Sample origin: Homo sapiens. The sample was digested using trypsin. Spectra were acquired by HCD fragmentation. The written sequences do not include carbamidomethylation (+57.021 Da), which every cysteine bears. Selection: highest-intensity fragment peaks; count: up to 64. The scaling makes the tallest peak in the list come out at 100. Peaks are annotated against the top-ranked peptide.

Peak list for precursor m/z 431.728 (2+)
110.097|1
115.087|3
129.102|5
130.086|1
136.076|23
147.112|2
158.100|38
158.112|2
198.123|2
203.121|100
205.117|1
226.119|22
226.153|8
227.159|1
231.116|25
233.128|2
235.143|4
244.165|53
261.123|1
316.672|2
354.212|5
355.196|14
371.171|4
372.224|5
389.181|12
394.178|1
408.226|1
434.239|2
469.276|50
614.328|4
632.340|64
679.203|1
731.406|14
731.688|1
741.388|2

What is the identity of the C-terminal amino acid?
Lysine, i.e. K.

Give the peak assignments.
147.112 [y1 +K], 244.165 [y2 +P], 372.224 [y3 +Q], 469.276 [y4 +P], 235.143 [y4(2+)], 632.340 [y5 +Y], 316.672 [y5(2+)], 731.406 [y6 +V], 231.116 [b2 +MV], 394.178 [b3 +Y], 129.102 [y1-18], 130.086 [y1-17], 226.153 [y2-18], 354.212 [y3-18], 355.196 [y3-17], 203.121 [a2], 198.123 [internal PQ-28], 226.119 [internal PQ], 233.128 [internal YP-28], 261.123 [internal YP], 389.181 [internal YPQ], 136.076 [Y immonium], 227.159 [y2-18 13C]

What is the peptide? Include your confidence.
MVYPQPK
Est. probability: 0.99

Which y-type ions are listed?
y1, y2, y3, y4, y5 and y6.